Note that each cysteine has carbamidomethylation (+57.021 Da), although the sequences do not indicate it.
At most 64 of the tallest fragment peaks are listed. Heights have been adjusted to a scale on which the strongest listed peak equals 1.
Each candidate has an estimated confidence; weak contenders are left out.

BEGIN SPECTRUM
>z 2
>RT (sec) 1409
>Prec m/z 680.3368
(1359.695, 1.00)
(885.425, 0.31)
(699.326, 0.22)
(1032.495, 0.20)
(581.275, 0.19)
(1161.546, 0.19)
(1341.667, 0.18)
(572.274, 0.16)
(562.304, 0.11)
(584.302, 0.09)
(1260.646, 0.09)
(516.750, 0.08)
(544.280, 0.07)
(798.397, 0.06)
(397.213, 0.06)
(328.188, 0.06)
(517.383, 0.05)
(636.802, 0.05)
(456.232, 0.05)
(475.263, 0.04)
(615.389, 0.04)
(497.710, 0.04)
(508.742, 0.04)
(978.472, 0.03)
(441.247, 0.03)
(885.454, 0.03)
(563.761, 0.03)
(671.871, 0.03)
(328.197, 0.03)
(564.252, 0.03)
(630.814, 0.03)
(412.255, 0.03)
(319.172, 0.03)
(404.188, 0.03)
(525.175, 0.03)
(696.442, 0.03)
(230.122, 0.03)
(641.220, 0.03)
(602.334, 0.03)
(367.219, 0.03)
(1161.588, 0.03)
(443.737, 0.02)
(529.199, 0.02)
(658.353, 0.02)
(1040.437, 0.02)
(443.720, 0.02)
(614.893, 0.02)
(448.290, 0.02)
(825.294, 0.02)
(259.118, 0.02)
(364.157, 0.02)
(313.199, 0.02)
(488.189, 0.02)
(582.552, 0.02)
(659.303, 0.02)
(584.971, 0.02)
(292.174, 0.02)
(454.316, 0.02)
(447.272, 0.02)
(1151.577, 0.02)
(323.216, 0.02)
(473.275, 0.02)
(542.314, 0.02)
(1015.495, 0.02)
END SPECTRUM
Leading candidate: VVEFSVDQHGSR, probability 0.99
Measured neutral mass: 1358.659 Da
Assigned peaks: y3 = 319.172 | y4 = 456.232 | y5 = 584.302 | y6 = 699.326 | y7 = 798.397 | y8 = 885.425 | y9 = 1032.495 | y9++ = 516.750 | y10 = 1161.546 | y10++ = 581.275 | y11++ = 630.814 | b3 = 328.188 | b4 = 475.263 | b5 = 562.304 | y10-H2O++ = 572.274 | b5-H2O = 544.280 | int EFS = 364.157

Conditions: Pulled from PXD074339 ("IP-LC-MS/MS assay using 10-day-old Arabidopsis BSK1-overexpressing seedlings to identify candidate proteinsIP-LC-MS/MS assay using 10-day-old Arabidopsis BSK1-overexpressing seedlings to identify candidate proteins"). The material is from Arabidopsis thaliana. Conditions of this sample: material: seedlings; time: 10 days; extract: anti-GFP immunoprecipitation. enzyme=trypsin. Mass spectrometer: timsTOF Pro. Fragmentation method: CID.